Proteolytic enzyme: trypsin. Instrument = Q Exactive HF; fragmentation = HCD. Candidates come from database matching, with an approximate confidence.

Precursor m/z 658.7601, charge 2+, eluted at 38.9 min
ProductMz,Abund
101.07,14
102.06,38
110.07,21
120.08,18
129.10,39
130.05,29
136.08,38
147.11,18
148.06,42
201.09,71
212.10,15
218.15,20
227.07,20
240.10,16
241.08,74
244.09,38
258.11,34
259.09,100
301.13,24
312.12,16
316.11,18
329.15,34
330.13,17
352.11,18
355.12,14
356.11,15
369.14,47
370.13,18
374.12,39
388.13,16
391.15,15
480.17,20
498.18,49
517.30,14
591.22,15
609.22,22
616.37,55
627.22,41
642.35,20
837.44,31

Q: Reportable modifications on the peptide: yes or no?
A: Yes. To report: cyclisation to pyroglutamate on the N-terminus.

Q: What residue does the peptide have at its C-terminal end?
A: E, that is, glutamate.

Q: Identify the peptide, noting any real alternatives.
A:
#1 [-17.0265]-QGAEEEVAEDQE (0.99)

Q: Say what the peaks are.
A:
* 101.07 = Imm-Q
* 102.06 = Imm-E
* 130.05 = y1-H2O
* 148.06 = y1
* 201.09 = int AE
* 212.10 = a3
* 240.10 = b3
* 244.09 = int DQ
* 258.11 = y2-H2O
* 259.09 = y2-NH3
* 312.12 = int AEE-H2O
* 316.11 = int AED
* 330.13 = int AEE
* 352.11 = b4-NH3
* 369.14 = b4
* 370.13 = int EEE-H2O
* 374.12 = y3-NH3
* 388.13 = int EEE
* 391.15 = y3
* 480.17 = b5-H2O
* 498.18 = b5
* 609.22 = b6-H2O
* 627.22 = b6

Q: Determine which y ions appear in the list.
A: y1 and y3.

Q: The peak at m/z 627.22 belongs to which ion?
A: The identity of the m/z 627.22 peak is b6: the first 6 residues (QGAEEE), charge 1+.

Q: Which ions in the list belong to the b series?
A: b3, b4, b5 and b6.